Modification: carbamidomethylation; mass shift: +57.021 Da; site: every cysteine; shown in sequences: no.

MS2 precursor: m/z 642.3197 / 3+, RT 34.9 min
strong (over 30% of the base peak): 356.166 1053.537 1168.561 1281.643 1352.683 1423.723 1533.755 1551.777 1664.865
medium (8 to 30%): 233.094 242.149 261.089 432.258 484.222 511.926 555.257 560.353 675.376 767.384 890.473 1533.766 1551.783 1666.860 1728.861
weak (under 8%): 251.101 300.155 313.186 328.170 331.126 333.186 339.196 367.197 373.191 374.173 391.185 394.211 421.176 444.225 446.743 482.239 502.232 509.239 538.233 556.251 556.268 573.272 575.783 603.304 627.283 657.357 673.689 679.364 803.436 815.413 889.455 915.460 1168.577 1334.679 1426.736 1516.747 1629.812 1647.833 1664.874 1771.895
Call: EMLQAAIDYSQDKVTGR (confidence 0.99)
Mods: none
Elemental formula: C81H133N23O29S
Precursor mass error: +0.6 ppm
Matched intensity: 77%
Cleavages seen: 13 of 16
From protein: Argininosuccinate synthase (argG, B8GXL9)
Residues: 330-346
Protein's organism: Caulobacter vibrioides
Neutral mass: 1923.937 Da
Order not shown by the fragments: E1-M2, T15-R17
Fragment ions:
- y(3)+, 333.186
- y(4)+, 432.258
- y(5)+, 560.353
- y(6)+, 675.376
- y(7)+, 803.436
- y(8)+, 890.473
- y(9)+, 1053.537
- y(10)+, 1168.561
- y(11)+, 1281.643
- y(12)+, 1352.683
- y(13)+, 1423.723
- y(14)+, 1551.777
- y(15)+, 1664.865
- b(2)+, 261.089
- b(3)+, 374.173
- b(4)+, 502.232
- b(5)+, 573.272
- y(10)-H2O++, 575.783
- y(12)-H2O+, 1334.679
- y(14)-H2O+, 1533.766
- y(14)-H2O++, 767.384
- y(15)-NH3+, 1647.833
- y(16)-H2O++, 889.455
- b(3)-H2O+, 356.166
- b(4)-H2O+, 484.222
- b(5)-H2O+, 555.257
- b(5)-NH3+, 556.251
- b(6)-NH3+, 627.283
- a(2)+, 233.094
- internal LQ, 242.149
- internal YS, 251.101
- internal AID, 300.155
- internal LQA, 313.186
- internal SQD, 331.126
- internal MLQ, 373.191
- internal MLQA, 444.225

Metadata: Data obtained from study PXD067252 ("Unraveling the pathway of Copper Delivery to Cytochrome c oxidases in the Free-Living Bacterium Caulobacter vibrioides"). Biological source: Caulobacter vibrioides NA1000. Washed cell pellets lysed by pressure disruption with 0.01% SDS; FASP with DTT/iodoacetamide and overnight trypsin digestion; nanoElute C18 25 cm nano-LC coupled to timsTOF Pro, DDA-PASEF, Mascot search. Sample details: strain: NA1000; material: whole cells. Protein cleavage by trypsin. The mass spectrometer used for acquisition was timsTOF Pro.